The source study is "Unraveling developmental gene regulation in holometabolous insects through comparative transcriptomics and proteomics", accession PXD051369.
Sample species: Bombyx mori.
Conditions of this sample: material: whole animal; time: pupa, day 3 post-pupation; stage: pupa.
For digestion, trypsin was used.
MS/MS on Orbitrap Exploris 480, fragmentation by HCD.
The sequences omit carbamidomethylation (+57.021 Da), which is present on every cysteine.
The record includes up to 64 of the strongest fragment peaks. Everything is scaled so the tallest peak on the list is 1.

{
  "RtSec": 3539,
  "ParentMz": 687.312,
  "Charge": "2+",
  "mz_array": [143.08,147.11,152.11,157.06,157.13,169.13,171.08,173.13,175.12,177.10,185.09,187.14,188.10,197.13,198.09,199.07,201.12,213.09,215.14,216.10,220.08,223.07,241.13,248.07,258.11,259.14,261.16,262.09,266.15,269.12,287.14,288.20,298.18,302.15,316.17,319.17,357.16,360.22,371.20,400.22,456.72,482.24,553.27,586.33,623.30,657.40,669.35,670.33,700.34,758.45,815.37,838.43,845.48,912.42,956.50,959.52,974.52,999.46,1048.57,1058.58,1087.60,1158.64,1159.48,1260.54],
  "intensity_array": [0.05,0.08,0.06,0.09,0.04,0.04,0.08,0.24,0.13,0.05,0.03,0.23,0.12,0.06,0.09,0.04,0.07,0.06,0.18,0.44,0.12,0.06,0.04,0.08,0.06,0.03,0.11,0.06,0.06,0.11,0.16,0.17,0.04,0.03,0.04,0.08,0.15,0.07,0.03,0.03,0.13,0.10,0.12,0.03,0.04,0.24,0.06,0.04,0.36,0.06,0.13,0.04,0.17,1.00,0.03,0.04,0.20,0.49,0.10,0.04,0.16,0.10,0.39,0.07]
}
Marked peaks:
* 912.42 = y8
* 999.46 = y9
* 1159.48 = y10
* 700.34 = y6
* 187.14 = a2
* 215.14 = b2
* 357.16 = b3-H2O
* 456.72 = y8++
* 175.12 = y1
* 815.37 = y7
* 553.27 = y5
* 220.08 = int(CS-CO)
* 482.24 = y4
* 248.07 = int(CS)
* 319.17 = y3
* 1260.54 = y11
* 197.13 = b2-H2O
* 262.09 = int(TC)
* 213.09 = int(PD)
* 302.15 = y3-NH3
* 185.09 = int(SP)
Peptide call: LTCSPDFAYGSR
Estimated probability: 0.99
Intensity explained: 51%
Protein: peptidylprolyl isomerase (733041, Q1HPH9)
Taxon: Bombyx mori
Order not shown by the fragments: G10-S11
Likely also present: NTALESTPSLVNK [z=2] - y1 147.11, b2 216.10, y2 261.16, b3 287.14, y3 360.22, b4 400.22, y6 657.40, y7 758.45, y8 845.48, y9 974.52, y10 1087.60, y11 1158.64